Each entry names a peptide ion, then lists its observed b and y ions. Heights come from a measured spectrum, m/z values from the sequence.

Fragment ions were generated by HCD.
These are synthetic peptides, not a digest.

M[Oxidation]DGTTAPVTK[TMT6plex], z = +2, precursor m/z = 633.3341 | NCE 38
263.070 17 b2
320.091 6 b3
376.276 12 y1
421.139 3 b4
477.323 25 y2
576.392 6 y3
673.445 100 y4
744.482 17 y5
845.529 11 y6
946.577 2 y7
1003.599 1 y8

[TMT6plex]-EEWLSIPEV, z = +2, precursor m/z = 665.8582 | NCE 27
247.129 3 y2
344.182 100 y3
457.266 3 y4
488.255 2 b2
674.335 3 b3
787.419 6 b4
874.451 21 b5
987.535 52 b6

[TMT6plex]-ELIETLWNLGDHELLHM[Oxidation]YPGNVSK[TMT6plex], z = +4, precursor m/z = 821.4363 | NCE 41
359.213 18 b1
376.276 82 y1
415.750 21 y6^2
463.308 92 y2
472.297 34 b2
562.376 32 y3
585.381 41 b3
676.419 18 y4
714.424 59 b4
733.441 31 y5
815.471 86 b5
825.938 15 b12^2
830.493 100 y6
890.459 33 b13^2
928.555 57 b6
947.001 24 b14^2
993.557 20 y7
1003.543 21 b15^2
1228.677 17 b8
1513.810 9 b11

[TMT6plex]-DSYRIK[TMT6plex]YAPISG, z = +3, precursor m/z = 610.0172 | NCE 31
163.071 72 y2
345.197 40 b1
373.208 40 y4
376.200 14 b4^2
432.229 9 b2
444.245 5 y5
595.292 5 b3
611.371 18 b6^2
617.379 5 y9^2
692.903 21 b7^2
698.911 21 y10^2
728.422 65 b8^2
742.427 100 y11^2
776.948 30 b9^2
833.490 77 b10^2
1077.651 7 y8

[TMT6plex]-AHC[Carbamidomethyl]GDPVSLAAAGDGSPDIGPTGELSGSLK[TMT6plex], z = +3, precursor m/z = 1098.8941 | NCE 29
376.276 23 y1
483.737 12 b7^2
527.253 8 b8^2
583.795 23 b9^2
609.351 12 y10^2
619.313 65 b10^2
633.413 27 y4
637.861 19 y11^2
654.832 46 b11^2
655.318 12 b4
690.351 8 b12^2
720.445 23 y5
770.345 35 b5
776.375 23 b14^2
800.443 100 y14^2
804.885 12 b15^2
833.529 27 y6
848.402 35 b16^2
954.441 38 b18^2
966.466 23 b7
1010.983 31 b19^2
1039.494 23 b20^2
1166.583 12 b9
1217.694 42 y10
1237.620 12 b10
1274.715 77 y11
1308.657 12 b11
1379.694 19 b12
1387.799 8 y12
1599.879 42 y14
1695.796 12 b16

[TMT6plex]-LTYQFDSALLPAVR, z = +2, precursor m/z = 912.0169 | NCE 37
175.119 53 y1
274.187 5 y2
343.254 68 b1
345.224 3 y3
442.277 46 y4
444.302 45 b2
555.361 12 y5
607.365 26 b3
668.445 7 y6
735.424 40 b4
739.482 8 y7
826.515 100 y8
882.492 9 b5
941.541 16 y9
997.519 35 b6
1084.551 16 b7
1088.610 23 y10
1155.588 34 b8
1216.668 17 y11
1268.672 26 b9
1379.732 22 y12
1381.756 13 b10
1480.779 33 y13
1549.846 1 b12

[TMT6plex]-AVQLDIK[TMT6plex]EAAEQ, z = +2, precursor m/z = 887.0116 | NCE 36
147.076 12 y1
276.119 2 y2
301.207 100 b1
400.276 65 b2
528.334 53 b3
613.897 23 b7^2
641.418 21 b4
678.419 47 b8^2
713.937 43 b9^2
749.456 35 b10^2
756.445 88 b5
813.977 39 b11^2
869.529 20 b6
904.494 20 y6
1017.578 26 y7
1132.605 11 y8
1226.787 2 b7
1245.689 9 y9
1373.747 6 y10
1472.816 8 y11

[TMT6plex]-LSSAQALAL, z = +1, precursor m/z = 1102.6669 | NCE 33
343.254 24 b1
430.286 17 b2
517.318 24 b3
588.355 31 b4
716.414 82 b5
787.451 100 b6
900.535 73 b7
971.572 40 b8

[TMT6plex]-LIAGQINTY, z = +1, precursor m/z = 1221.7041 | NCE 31
343.254 45 b1
456.338 56 b2
527.375 43 b3
584.397 28 b4
712.456 100 b5
825.540 39 b6
879.457 1 y8
939.582 28 b7
1040.630 12 b8

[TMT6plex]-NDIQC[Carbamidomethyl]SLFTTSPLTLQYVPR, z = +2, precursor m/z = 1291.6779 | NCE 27
175.119 6 y1
272.172 80 y2
344.213 22 b1
371.240 22 y3
459.240 100 b2
534.303 18 y4
572.324 60 b3
662.362 29 y5
700.383 55 b4
775.446 15 y6
860.413 29 b5
876.494 16 y7
947.445 23 b6
1060.529 46 b7
1086.631 51 y9
1173.663 34 y10
1207.598 43 b8
1274.710 29 y11
1308.646 19 b9
1375.758 27 y12
1409.693 13 b10
1496.725 18 b11
1522.826 22 y13
1635.911 6 y14
1722.943 6 y15
1882.973 5 y16

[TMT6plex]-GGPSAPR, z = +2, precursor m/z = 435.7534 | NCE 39
175.119 66 y1
272.172 36 y2
287.192 19 b1
343.209 14 y3
344.213 44 b2
441.266 5 b3
527.294 18 y5
528.298 94 b4
584.315 11 y6
599.335 100 b5

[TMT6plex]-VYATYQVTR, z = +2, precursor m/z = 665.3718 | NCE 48
175.119 100 y1
276.167 20 y2
329.239 95 b1
375.235 11 y3
492.302 59 b2
503.294 9 y4
563.339 71 b3
664.387 74 b4
666.357 8 y5
767.405 4 y6
827.450 11 b5
838.442 6 y7
955.509 8 b6
1001.505 12 y8